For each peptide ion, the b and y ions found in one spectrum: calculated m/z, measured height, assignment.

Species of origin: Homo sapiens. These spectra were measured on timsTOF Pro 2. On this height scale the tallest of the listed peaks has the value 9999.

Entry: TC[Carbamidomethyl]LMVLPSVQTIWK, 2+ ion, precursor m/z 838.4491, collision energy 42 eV
-----
262.086 ... 5712 b2
333.192 ... 3654 y2
375.170 ... 5795 b3
446.276 ... 4201 y3
506.210 ... 5795 b4
547.324 ... 4621 y4
605.279 ... 4873 b5
718.363 ... 3110 b6
861.483 ... 4748 y7
958.536 ... 9999 y8
1071.620 ... 4663 y9
1170.688 ... 7607 y10
1301.729 ... 2605 y11
-----

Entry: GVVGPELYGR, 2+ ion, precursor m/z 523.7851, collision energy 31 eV
-----
232.140 ... 8212 y2
395.204 ... 7548 y3
508.288 ... 9999 y4
637.330 ... 7548 y5
652.366 ... 2856 b7
734.383 ... 4541 y6
791.405 ... 7143 y7
815.430 ... 4846 b8
890.473 ... 4082 y8
-----

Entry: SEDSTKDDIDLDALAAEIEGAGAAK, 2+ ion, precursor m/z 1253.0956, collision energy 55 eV
-----
332.109 ... 9999 b3
346.208 ... 5136 y4
419.141 ... 6630 b4
520.189 ... 1933 b5
603.310 ... 4860 y7
763.310 ... 5522 b7
845.436 ... 2927 y9
878.337 ... 3591 b8
916.473 ... 7460 y10
987.511 ... 2761 y11
991.421 ... 4973 b9
1100.595 ... 4475 y12
1106.448 ... 8617 b10
1171.632 ... 1050 y13
1219.532 ... 2761 b11
1286.659 ... 3149 y14
1399.743 ... 3093 y15
1405.597 ... 4751 b13
1589.718 ... 3867 b15
-----

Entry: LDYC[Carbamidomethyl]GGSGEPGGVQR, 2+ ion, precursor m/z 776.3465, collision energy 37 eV
-----
303.178 ... 9999 y2
552.212 ... 4453 b4
613.342 ... 9179 y6
799.406 ... 5478 y8
943.459 ... 5000 y10
1000.481 ... 3493 y11
1160.511 ... 3630 y12
-----

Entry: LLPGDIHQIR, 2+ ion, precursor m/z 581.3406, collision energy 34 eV
-----
288.203 ... 6967 y2
416.262 ... 9999 y3
553.320 ... 8334 y4
666.405 ... 4545 y5
838.453 ... 4243 y7
935.506 ... 8256 y8
-----

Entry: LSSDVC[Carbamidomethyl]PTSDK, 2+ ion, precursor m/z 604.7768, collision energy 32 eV
-----
450.219 ... 8525 y4
547.272 ... 3130 y5
707.303 ... 4724 y6
759.334 ... 5829 b7
806.371 ... 4785 y7
921.398 ... 1411 y8
1008.430 ... 9999 y9
1095.462 ... 3005 y10
-----

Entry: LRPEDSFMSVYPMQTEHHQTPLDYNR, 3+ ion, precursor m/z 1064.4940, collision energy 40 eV
-----
452.225 ... 7270 y3
532.247 ... 9242 b9++
777.389 ... 3635 y6
845.415 ... 5302 b7
1006.495 ... 5229 y8
1024.964 ... 5756 b17++
1063.488 ... 2651 b9
1064.997 ... 9999 y17++
1325.620 ... 5151 b11
-----

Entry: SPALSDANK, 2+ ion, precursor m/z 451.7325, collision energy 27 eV
-----
261.156 ... 1999 y2
332.193 ... 4084 y3
534.252 ... 5576 y5
642.309 ... 3872 b7
647.336 ... 5956 y6
718.373 ... 9999 y7
-----

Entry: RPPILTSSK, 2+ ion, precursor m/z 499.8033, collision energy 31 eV
-----
321.177 ... 7206 y3
464.298 ... 9999 b4
577.382 ... 4011 b5
648.393 ... 2673 y6
678.430 ... 8139 b6
842.498 ... 8373 y8
852.494 ... 4882 b8
-----

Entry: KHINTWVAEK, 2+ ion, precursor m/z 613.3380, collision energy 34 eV
-----
266.161 ... 5239 b2
379.245 ... 6982 b3
446.261 ... 7035 y4
594.336 ... 3916 b5
632.340 ... 4392 y5
733.388 ... 5449 y6
780.415 ... 4919 b6
847.431 ... 9999 y7
879.484 ... 3440 b7
950.521 ... 3491 b8
960.515 ... 9418 y8
1079.563 ... 2856 b9
1097.574 ... 3491 y9
-----

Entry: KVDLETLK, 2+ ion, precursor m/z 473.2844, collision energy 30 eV
-----
343.198 ... 4650 b3
456.282 ... 6742 b4
490.287 ... 6821 y4
585.324 ... 7284 b5
686.372 ... 2868 b6
718.398 ... 9999 y6
799.456 ... 6201 b7
817.467 ... 7983 y7
-----

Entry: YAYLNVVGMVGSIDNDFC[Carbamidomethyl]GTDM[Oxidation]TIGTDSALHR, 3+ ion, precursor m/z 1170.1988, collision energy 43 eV
-----
398.171 ... 4907 b3
496.299 ... 1808 y4
511.255 ... 3061 b4
583.331 ... 2103 y5
609.301 ... 4170 y11++
625.298 ... 4943 b5
698.358 ... 3100 y6
724.366 ... 9999 b6
745.849 ... 3801 y14++
823.435 ... 6049 b7
856.427 ... 4980 y8
880.456 ... 3396 b8
1013.933 ... 5610 y18++
1070.559 ... 4502 y10
1127.989 ... 4428 y20++
1167.587 ... 443 b11
1171.505 ... 3579 y21++
1200.016 ... 3283 y22++
1217.594 ... 5717 y11
1249.550 ... 3210 y23++
1254.619 ... 1734 b12
1315.070 ... 3506 y24++
1332.621 ... 2398 y12
1343.581 ... 5019 y25++
1367.703 ... 4279 b13
1393.115 ... 480 y26++
1442.649 ... 2066 y27++
1482.730 ... 4687 b14
1499.671 ... 6347 y28++
-----